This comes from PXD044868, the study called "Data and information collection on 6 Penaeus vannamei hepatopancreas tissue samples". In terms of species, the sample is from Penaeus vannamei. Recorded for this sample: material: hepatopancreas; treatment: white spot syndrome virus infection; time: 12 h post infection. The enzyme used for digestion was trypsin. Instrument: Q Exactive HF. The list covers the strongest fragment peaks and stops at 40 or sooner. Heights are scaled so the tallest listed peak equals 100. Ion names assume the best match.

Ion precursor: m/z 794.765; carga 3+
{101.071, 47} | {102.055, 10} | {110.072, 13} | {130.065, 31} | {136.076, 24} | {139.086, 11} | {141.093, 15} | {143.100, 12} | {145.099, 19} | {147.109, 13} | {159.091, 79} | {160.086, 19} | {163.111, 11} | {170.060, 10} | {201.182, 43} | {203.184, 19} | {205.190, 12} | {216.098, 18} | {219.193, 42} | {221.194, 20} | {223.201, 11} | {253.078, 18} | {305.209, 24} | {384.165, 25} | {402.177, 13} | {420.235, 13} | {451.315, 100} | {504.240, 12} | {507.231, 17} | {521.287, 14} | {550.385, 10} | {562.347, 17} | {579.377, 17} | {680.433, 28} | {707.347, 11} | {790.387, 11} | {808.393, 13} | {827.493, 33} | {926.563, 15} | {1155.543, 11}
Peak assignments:
m/z 101.071: immonium Q
m/z 102.055: immonium E
m/z 451.315: y1
m/z 562.347: y2-NH3
m/z 579.377: y2
m/z 680.433: y3
m/z 827.493: y4
m/z 926.563: y5
Putative peptide: LGETVEDSQLVDGIVFTQK(itraq8) (confidence 0.90)
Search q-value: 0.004; Protein's organism: Penaeus vannamei; Precursor neutral mass: 2381.273 Da; Residues whose order the peaks leave open: L1-I14